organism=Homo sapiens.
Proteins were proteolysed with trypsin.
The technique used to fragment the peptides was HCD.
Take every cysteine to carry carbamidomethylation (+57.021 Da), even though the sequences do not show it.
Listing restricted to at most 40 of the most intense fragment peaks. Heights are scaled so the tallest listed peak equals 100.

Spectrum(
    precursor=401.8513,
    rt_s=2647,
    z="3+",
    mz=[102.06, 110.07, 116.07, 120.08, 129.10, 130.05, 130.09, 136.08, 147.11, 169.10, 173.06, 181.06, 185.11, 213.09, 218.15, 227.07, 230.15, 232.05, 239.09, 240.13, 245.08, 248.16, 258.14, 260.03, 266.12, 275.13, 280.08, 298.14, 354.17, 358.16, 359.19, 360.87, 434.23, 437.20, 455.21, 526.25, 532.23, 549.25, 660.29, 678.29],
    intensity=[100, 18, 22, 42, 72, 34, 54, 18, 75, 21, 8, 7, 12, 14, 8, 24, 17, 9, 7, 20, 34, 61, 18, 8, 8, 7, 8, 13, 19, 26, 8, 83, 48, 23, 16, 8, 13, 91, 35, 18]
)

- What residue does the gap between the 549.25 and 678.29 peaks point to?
  Observed difference: 129.04. Matching residue: glutamate (E). Residue mass: 129.04.

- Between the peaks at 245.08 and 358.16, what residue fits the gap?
  Delta = 113.08; match: leucine or isoleucine (L/I) (residue mass 113.08).

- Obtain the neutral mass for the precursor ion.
  In daltons, 1202.532, from (m/z − 1.00728) × 3.

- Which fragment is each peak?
  102.06 (a(1)+) | 116.07 (y(2)-NH3++) | 129.10 (y(1)-H2O+) | 130.09 (y(1)-NH3+) | 147.11 (y(1)+) | 169.10 (internal-PA) | 173.06 (internal-N[+0.9840]G) | 227.07 (b(2)-H2O+) | 230.15 (y(2)-H2O+) | 245.08 (b(2)+) | 248.16 (y(2)+) | 266.12 (y(5)-H2O++) | 275.13 (y(5)++) | 298.14 (internal-PAE) | 358.16 (b(3)+) | 359.19 (y(3)-H2O+) | 434.23 (y(4)+) | 437.20 (b(4)-H2O+) | 455.21 (b(4)+) | 526.25 (b(5)+) | 532.23 (y(5)-NH3+) | 549.25 (y(5)+) | 660.29 (y(6)-H2O+) | 678.29 (y(6)+)

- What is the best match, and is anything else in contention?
  EDLPAEN[+0.9840]GETK, 99%

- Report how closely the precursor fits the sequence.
  From the calculated m/z, 401.8507, an error of +1.5 ppm follows.

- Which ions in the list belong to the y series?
  y1, y2, y4, y5 and y6.

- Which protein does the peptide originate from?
  Non-histone chromosomal protein HMG-14 (HMGN1, P05114), residues 72 to 82.

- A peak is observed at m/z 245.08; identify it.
  Assignment for m/z 245.08: b(2)+, i.e. the first 2 residues (ED), charge 1+.